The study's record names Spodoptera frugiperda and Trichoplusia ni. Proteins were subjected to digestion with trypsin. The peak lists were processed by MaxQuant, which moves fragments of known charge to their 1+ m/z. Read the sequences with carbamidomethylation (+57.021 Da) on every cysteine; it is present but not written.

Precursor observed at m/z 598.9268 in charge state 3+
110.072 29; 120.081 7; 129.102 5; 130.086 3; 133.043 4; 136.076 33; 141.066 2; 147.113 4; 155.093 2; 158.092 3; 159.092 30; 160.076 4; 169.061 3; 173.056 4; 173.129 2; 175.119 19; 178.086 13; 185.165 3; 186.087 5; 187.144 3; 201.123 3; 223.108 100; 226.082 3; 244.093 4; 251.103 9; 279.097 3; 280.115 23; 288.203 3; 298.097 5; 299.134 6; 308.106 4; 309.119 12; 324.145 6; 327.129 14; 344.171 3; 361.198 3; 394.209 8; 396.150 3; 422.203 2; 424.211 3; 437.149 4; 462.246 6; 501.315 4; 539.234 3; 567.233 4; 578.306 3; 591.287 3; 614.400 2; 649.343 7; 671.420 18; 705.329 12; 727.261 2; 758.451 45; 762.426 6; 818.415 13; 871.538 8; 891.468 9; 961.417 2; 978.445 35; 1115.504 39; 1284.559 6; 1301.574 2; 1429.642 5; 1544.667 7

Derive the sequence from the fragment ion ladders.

Precursor m/z 598.9268, charge 3+, neutral mass 1793.759 Da.

y ladder (C-terminus first), start = water + proton (19.018):
y1 175.119: +156.101 = R
y2 361.198: +186.079 = W
y3 462.246: +101.048 = T
y4 591.287: +129.041 = E
y5 705.329: +114.042 = N
y6 818.415: +113.086 = L/I
y7 978.445: +160.030 = C(+57.02)
y8 1115.504: +137.059 = H
y9 1301.574: +186.070 = W
y? 1429.642: +128.068 = tentatively Q, or A + G, order unknown
y? 1544.667: +115.025 = D
MH+ - last y ion: 250.10 = tentatively S + Y, order unknown

Result: [250.10]D[128.068]WHCLNETWR, incomplete where a mass is shown. Read L as L or I.

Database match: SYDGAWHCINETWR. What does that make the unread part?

250.10: SY, 250.095 by calculation
128.068: GA, 128.059 by calculation
Peptide mass: 1793.758 Da (calculated).

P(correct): 99%
Annotation: 110.072 (H immonium); 133.043 (C(cam) immonium); 136.076 (Y immonium); 158.092 (y1-NH3); 159.092 (W immonium); 173.056 (internal DG); 175.119 (y1); 223.108 (a2); 226.082 (internal NE-H2O); 244.093 (internal NE); 251.103 (b2); 279.097 (internal YD); 298.097 (internal HC); 324.145 (internal WH); 344.171 (y2-NH3); 361.198 (y2); 462.246 (y3); 591.287 (y4); 705.329 (y5); 818.415 (y6); 961.417 (y7-NH3); 978.445 (y7); 1115.504 (y8); 1284.559 (y9-NH3); 1301.574 (y9); 1429.642 (y11); 1544.667 (y12)